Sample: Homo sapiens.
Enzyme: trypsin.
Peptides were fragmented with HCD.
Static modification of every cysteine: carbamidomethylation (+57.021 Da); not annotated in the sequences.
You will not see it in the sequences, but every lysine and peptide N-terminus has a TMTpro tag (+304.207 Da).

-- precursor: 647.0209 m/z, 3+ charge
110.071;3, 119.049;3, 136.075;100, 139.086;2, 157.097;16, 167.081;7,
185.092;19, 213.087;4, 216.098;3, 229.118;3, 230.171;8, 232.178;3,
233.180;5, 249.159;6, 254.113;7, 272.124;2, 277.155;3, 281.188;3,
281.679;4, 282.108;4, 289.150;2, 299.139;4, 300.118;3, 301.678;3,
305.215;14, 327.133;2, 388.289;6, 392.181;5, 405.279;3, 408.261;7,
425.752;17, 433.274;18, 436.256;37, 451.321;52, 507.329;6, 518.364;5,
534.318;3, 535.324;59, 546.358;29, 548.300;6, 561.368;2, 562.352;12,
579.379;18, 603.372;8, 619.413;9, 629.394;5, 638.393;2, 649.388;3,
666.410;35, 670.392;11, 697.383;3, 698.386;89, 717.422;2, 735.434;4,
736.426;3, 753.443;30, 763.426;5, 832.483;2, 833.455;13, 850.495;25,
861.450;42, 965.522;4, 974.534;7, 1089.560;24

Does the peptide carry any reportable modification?
The answer is no.

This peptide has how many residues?
Number of residues: 11.

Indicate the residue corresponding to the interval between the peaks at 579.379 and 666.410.
The difference is 87.031, which corresponds to serine (S), residue mass 87.032.

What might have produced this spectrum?
1. MVYYLDPSSQK | 99%

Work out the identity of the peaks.
136.075 = imm. Y | 157.097 = int(PS-CO) | 167.081 = int(PS-H2O) | 185.092 = int(PS) | 213.087 = int(DP) | 216.098 = int(SQ) | 229.118 = int(LD) | 249.159 = int(YL-CO) | 254.113 = int(PSS-H2O) | 272.124 = int(PSS) | 277.155 = int(YL) | 281.679 = y2-NH3²⁺ | 282.108 = int(DPS-H2O) | 299.139 = int(YY-CO) | 300.118 = int(DPS) | 305.215 = cleaved tag | 327.133 = int(YY) | 392.181 = int(YLD) | 408.261 = a1 | 425.752 = y5²⁺ | 436.256 = b1 | 451.321 = y1 | 507.329 = a2 | 535.324 = b2 | 561.368 = y2-H2O | 562.352 = y2-NH3 | 579.379 = y2 | 649.388 = y3-NH3 | 666.410 = y3 | 670.392 = a3 | 698.386 = b3 | 735.434 = y4-H2O | 753.443 = y4 | 832.483 = y5-H2O | 833.455 = a4 | 850.495 = y5 | 861.450 = b4 | 965.522 = y6 | 974.534 = b5 | 1089.560 = b6

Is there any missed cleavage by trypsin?
None.